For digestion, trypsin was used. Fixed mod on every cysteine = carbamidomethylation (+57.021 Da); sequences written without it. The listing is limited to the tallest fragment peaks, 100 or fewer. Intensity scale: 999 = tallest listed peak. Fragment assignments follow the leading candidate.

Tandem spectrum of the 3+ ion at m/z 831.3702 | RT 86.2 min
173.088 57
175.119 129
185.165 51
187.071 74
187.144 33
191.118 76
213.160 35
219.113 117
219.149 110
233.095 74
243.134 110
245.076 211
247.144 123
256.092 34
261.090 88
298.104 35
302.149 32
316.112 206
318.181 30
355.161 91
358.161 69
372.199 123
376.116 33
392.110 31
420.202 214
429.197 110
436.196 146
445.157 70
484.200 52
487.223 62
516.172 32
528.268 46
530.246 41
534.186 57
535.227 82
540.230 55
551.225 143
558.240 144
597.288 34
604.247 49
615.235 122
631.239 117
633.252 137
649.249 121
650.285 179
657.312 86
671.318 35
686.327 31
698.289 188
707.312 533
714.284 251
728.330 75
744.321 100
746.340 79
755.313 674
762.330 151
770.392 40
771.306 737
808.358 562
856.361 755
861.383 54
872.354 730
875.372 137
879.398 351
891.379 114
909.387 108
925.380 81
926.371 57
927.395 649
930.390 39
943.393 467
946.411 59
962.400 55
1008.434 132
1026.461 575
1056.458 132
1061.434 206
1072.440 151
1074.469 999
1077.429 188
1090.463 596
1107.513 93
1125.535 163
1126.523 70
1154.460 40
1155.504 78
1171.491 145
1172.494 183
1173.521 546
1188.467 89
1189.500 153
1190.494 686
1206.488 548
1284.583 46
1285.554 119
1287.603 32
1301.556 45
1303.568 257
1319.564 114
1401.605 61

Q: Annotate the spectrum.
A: y1+ at 175.119, a2+ at 233.095, b2+ at 261.090, internal EAD-H2O at 298.104, internal EAD at 316.112, internal VFA at 318.181, internal DEI at 358.161, y3-CH4SO+ at 372.199, b3+ at 376.116, internal LEAD at 429.197, y3+ at 436.196, internal EADE at 445.157, y4-CH4SO+ at 487.223, b5-H2O+ at 516.172, b5+ at 534.186, y4+ at 551.225, b6-H2O+ at 615.235, b6+ at 633.252, y5-CH4SO+ at 650.285, y6-CH4SO+ at 707.312, y5+ at 714.284, b7-H2O+ at 728.330, b7+ at 746.340, y6+ at 771.306, y7-CH4SO+ at 808.358, y7+ at 872.354, b8+ at 875.372, y8-CH4SO+ at 879.398, y8-H2O+ at 925.380, y8-NH3+ at 926.371, y8+ at 943.393, b9+ at 946.411, y9-CH4SO+ at 1026.461, b10+ at 1061.434, y9-H2O+ at 1072.440, y9+ at 1090.463, y20-H2O++ at 1107.513, y10-CH4SO+ at 1125.535, b11+ at 1190.494, y11-H2O+ at 1284.583, b12-H2O+ at 1285.554, b12+ at 1303.568

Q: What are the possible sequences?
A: MEDGTVLEADEIVFATGYDNM[Oxidation]R
Confidence: 95%

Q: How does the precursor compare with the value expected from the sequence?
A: We calculate m/z 831.3700, so the error is +0.2 ppm.